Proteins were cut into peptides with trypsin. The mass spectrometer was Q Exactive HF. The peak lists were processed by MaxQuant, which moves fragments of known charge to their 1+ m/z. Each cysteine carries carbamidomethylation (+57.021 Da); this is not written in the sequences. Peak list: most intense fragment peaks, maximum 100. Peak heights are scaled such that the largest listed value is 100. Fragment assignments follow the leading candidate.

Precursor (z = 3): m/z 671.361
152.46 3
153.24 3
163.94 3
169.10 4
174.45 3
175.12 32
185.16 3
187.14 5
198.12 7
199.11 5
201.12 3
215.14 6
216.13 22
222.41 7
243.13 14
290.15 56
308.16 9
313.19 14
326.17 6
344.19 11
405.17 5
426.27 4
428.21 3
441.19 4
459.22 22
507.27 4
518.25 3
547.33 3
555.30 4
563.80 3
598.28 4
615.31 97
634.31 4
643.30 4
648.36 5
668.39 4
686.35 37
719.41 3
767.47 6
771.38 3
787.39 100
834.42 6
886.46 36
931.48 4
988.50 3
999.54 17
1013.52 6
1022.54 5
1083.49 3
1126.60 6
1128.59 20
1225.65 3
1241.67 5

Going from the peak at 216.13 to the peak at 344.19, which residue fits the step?
Subtraction gives 128.06, which matches the residue mass of glutamine (Q) (128.06).

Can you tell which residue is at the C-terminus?
R, arginine.

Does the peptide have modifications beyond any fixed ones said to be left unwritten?
No reportable modification.

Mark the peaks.
m/z 169.10: AP internal
m/z 175.12: y1
m/z 198.12: b2-H2O
m/z 199.11: b2-NH3
m/z 201.12: VT internal
m/z 215.14: IE-CO internal
m/z 216.13: b2
m/z 243.13: IE internal
m/z 290.15: y2
m/z 308.16: y5++
m/z 313.19: PSK internal
m/z 344.19: b3
m/z 405.17: y3
m/z 459.22: b4
m/z 507.27: b9++
m/z 518.25: y4
m/z 555.30: b10-NH3++
m/z 563.80: b10++
m/z 598.28: y5-NH3
m/z 615.31: y5
m/z 643.30: b6
m/z 668.39: PSKIEL internal
m/z 686.35: y6
m/z 787.39: y7
m/z 886.46: y8
m/z 999.54: y9
m/z 1013.52: b9
m/z 1126.60: b10
m/z 1128.59: y10
m/z 1241.67: y11

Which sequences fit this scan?
SKQDPSKIELVTAPLDDR [high, 99%]

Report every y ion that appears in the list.
y1, y2, y3, y4, y5, y6, y7, y8, y9, y10 and y11.

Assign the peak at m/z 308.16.
Assignment for m/z 308.16: y5++, i.e. the last 5 residues (PLDDR), charge 2+.

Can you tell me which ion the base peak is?
The signal at m/z 787.39 is annotated y7: the last 7 residues (TAPLDDR), charge 1+.